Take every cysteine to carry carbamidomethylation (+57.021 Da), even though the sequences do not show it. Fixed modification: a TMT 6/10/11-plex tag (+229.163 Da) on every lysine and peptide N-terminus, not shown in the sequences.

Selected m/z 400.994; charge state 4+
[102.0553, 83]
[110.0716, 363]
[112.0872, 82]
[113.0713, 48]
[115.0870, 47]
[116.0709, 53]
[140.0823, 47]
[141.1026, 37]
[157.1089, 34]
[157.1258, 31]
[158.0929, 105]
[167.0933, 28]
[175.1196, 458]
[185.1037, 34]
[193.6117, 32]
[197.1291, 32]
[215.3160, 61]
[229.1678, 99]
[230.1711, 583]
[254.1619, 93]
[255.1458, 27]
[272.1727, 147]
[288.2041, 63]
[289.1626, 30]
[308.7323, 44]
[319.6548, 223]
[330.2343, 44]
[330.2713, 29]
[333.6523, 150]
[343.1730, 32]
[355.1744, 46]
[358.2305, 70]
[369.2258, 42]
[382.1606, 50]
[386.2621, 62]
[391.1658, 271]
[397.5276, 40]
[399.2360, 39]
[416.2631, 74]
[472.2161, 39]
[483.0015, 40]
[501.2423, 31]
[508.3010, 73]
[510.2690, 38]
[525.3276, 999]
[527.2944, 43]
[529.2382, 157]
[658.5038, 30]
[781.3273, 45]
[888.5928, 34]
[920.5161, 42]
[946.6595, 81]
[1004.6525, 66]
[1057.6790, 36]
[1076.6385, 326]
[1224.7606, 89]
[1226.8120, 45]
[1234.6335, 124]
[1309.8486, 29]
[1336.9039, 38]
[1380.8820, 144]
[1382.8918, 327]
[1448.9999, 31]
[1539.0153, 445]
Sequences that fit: {"KVSSTDPRPR": "probable"}
Calculated mass: 1599.9462 Da
Protein: Rho guanine nucleotide exchange factor 18 (ARHGEF18, Q6ZSZ5)
Residues whose order the peaks leave open: K1-D6, P7-R8
Peak annotations: imm. R-NH3 at 112.0872 | y_1-H2O at 157.1089 | y_1-NH3 at 158.0929 | y_1 at 175.1196 | tag ion at 230.1711 | y_2-H2O at 254.1619 | y_2-NH3 at 255.1458 | y_2 at 272.1727 | y_4-NH3 at 508.3010 | y_4 at 525.3276 | a_2 at 658.5038 | b_6 at 1076.6385

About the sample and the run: Organism of origin: Homo sapiens. The sample: strain: iPSC line with NKX2-1 GFP and SFTPC tdTomato reporters; material: iPSC-derived alveolar epithelial type 2 cells; genotype: doxycycline-inducible KRAS G12D in AAVS1; extract: whole proteome; tmt mix: doxycycline vs vehicle. Digestion protease: trypsin. Instrument of acquisition: Q Exactive HF-X. Note that fragments of known charge are reported as if singly charged.